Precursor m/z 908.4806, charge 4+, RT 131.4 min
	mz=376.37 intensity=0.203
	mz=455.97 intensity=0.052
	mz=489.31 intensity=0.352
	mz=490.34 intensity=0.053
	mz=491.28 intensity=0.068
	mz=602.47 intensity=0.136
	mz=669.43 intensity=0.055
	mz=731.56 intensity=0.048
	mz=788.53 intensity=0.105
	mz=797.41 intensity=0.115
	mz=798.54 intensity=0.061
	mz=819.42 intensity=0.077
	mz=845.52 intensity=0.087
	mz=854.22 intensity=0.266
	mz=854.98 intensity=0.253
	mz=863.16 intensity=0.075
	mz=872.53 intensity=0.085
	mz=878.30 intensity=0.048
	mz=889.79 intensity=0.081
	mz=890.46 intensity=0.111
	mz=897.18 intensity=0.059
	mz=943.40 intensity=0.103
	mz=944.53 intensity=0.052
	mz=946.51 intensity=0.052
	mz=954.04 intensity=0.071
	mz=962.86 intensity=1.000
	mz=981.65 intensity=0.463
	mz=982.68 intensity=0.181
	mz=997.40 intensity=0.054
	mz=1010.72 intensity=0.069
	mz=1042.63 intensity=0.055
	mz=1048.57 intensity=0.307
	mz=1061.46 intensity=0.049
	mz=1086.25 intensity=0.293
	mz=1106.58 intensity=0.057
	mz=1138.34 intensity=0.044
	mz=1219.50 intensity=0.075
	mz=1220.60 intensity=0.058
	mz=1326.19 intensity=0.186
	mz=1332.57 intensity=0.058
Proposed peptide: [TMT6plex]-VIVQQIAPGFVQQSQAPC[Carbamidomethyl]SEC[Carbamidomethyl]QGTGEIIK[TMT6plex] (almost certain)
Precursor error: -0.5 ppm | Protein's organism: Paratrimastix pyriformis | Observed mass: 3629.893 Da | Stretches of unproven order: V1-Q4, I6-A7, P8-Q12, Q15-A16, P17-Q22, G23-T24
Identified fragments: b16 2+ = 962.86, b7 = 981.65, y2 = 489.31, b14-H2O 2+ = 854.22, y1 = 376.37, b7 iso1 = 982.68, y3 = 602.47, b5 = 797.41, y5 = 788.53, y6-NH3 = 872.53, y6 or y14 2+ = 889.79, b14 2+ = 863.16, b5 iso1 = 798.54, b4 = 669.43, y16 2+ = 997.40, y2 iso1 = 490.34, y7 = 946.51, y17 2+ = 1061.46, y4 = 731.56

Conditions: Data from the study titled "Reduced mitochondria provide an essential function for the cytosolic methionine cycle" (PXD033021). This sample is of Paratrimastix pyriformis origin. The sample: material: cells; tmt channels: differential centrifugation subcellular fractions (LOPIT). Enzyme: trypsin. Fragmentation by CID; spectra measured on Orbitrap Fusion. Low-resolution MS/MS; allow 0.5 m/z on fragment masses.